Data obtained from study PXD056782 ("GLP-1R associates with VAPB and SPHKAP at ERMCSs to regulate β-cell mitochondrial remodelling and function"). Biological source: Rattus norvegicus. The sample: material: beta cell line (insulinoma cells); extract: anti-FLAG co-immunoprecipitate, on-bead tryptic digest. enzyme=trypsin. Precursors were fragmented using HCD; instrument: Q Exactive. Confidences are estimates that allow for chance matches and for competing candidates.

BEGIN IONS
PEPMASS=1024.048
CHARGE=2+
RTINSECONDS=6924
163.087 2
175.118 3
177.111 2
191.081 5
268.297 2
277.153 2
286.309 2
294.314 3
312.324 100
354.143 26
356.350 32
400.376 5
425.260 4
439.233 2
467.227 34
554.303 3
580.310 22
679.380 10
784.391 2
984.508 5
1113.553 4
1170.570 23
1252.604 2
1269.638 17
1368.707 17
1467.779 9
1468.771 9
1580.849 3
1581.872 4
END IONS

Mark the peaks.
175.12 y1 +R, 425.26 y3 +HL, 554.30 y4 +E, 784.39 y6 +TE, 984.51 y8 +TV, 1113.55 y9 +E, 1170.57 y10 +G, 1269.64 y11 +V, 1368.71 y12 +V, 1467.78 y13 +V, 1580.85 y14 +L, 191.08 b1 +(carb)-F, 354.14 b2 +Y, 467.23 b3 +L, 580.31 b4 +L, 679.38 b5 +V, 1252.60 y11-NH3, 163.09 a1, 439.23 a3, 277.15 YL internal, 1468.77 y13 13C

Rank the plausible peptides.
(carb)-FYLLVVVGETVTEEHLR
Match probability: 0.90

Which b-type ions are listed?
b1, b2, b3, b4 and b5.

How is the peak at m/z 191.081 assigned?
m/z: 191.081 | Ion: b1 | Description: the first residue (F), charge 1+

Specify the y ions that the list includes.
y1, y3, y4, y6, y8, y9, y10, y11, y12, y13 and y14.

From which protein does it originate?
Microtubule-associated protein 1B (Map1b, P15205), residues 37 to 53.